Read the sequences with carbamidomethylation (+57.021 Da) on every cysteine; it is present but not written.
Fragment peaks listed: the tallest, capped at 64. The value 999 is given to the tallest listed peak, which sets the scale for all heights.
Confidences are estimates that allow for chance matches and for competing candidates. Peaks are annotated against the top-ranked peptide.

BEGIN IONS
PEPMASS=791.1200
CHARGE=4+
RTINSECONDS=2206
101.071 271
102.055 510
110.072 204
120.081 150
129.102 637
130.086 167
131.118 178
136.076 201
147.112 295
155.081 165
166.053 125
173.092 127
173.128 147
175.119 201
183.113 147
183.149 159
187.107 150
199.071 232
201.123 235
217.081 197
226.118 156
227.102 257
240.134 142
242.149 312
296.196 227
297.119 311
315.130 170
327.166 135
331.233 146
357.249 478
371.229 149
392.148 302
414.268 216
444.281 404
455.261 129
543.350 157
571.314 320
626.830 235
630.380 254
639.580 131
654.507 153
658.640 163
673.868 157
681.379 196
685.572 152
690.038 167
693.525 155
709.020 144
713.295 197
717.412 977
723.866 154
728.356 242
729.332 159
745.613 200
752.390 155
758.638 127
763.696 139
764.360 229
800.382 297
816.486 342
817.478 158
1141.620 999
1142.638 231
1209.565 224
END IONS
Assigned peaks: 147.112 = y(1); 357.249 = y(3); 444.281 = y(4); 543.350 = y(5); 630.380 = y(6); 717.412 = y(7); 816.486 = y(8); 315.130 = b(3); 129.102 = y(1)-H2O; 130.086 = y(1)-NH3; 297.119 = b(3)-H2O; 102.055 = a(1); 173.092 = a(2); 101.071 = imm(Q); 110.072 = imm(H)
Potential peptides:
* EANLQQNEEKNHSDSSTSESEVSSVSPLK at M+1 | 90%
Modifications: none
Formula: C127H206N38O56
Calculated monoisotopic mass: 3159.4440 Da
Share of listed intensity explained: 35%
Cleavages seen: 8 of 28
Species: Homo sapiens
Neutral mass: 3160.451 Da (M+1 peak)
Order not shown by the fragments: E1-N3, L4-E21, P27-L28

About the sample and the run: The sample was prepared from Homo sapiens. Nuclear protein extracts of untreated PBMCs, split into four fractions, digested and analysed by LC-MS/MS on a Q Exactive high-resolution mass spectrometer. Recorded for this sample: material: peripheral blood mononuclear cells; treatment: untreated control; extract: nuclear proteins; method: Q Exactive LC-MS/MS. Proteolysis: trypsin. Fragmentation method: HCD.